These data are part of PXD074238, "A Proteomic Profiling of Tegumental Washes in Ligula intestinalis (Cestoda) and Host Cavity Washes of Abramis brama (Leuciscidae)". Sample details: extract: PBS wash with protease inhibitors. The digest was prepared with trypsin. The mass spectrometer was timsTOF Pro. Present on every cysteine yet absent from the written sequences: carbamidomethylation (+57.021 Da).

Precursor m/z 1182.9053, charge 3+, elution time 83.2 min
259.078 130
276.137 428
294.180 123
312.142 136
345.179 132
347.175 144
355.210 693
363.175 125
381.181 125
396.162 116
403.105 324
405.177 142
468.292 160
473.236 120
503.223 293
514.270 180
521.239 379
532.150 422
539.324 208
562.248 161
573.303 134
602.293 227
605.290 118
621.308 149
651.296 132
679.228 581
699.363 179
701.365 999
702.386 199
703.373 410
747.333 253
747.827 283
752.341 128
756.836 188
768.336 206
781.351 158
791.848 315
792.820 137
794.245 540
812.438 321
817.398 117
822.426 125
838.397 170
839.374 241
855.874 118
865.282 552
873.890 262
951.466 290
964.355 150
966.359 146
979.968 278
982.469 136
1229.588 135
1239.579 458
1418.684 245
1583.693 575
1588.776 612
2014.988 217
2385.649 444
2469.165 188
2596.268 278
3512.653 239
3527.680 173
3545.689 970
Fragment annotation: 355.21 -> y3+ +HAK, 468.29 -> y4+ +I, 539.32 -> y5+ +A, 699.36 -> y6+ +C, 812.44 -> y7+ +L, 514.27 -> y9++ +TN, 1418.68 -> y12+ +FED, 1588.78 -> y14+ +GL, 276.14 -> b2+ +FQ, 521.24 -> b5+ +SSA, 951.47 -> b9+, 503.22 -> b5-H2O+, 602.29 -> b6-H2O+, 3545.69 -> p+, 345.18 -> internal SSAV
Peptide: FQSSAVM[Oxidation]ALQESSEAYLVGLFEDTNLCAIHAK at M+1 (prob. 0.70) / FQSSAVM[Oxidation]ALQ[Deamidated]ESSEAYLVGLFEDTNLCAIHAK (prob. 0.20)
Measured neutral mass: 3545.694 Da (M+1 peak)